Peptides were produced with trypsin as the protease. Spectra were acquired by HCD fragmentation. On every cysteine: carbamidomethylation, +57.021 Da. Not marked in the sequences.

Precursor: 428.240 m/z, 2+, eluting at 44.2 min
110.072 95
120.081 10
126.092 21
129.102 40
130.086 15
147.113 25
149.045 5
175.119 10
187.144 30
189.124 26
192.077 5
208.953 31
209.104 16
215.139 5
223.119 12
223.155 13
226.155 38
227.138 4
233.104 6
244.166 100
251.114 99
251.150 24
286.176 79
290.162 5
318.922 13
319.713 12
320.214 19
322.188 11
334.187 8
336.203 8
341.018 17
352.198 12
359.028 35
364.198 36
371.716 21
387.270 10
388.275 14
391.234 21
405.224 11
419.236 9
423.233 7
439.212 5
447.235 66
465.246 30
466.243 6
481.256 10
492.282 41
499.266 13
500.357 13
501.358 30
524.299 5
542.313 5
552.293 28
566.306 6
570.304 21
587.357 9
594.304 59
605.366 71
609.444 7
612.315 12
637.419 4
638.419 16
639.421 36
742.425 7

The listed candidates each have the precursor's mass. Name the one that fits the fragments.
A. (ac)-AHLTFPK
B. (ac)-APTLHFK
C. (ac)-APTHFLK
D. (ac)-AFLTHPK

A = (ac)-AHLTFPK. Matching b and y ions: 11 for A, 3 for B, 3 for C and 5 for D.

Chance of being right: 99%
Peak assignments: y2 = 244.166 | b2 = 251.114 | immonium H = 110.072 | y5 = 605.366 | b4-H2O = 447.235 | b5-H2O = 594.304 | y4 = 492.282 | y1-H2O = 129.102 | y2-H2O = 226.155 | b3 = 364.198 | b4 = 465.246 | int(LT-CO) = 187.144 | y1 = 147.113 | int(HL) = 251.150 | y6^2 = 371.716 | y3 = 391.234 | y1-NH3 = 130.086 | int(HL-CO) = 223.155 | int(HLTF) = 499.266 | a2 = 223.119 | int(HLT) = 352.198 | b5 = 612.315 | immonium F = 120.081 | y5-H2O = 587.357 | prec-H2O^2 = 419.236 | a3 = 336.203 | int(HLT-H2O) = 334.187 | y6 = 742.425 | b2-H2O = 233.104 | int(LT) = 215.139 | y2-NH3 = 227.138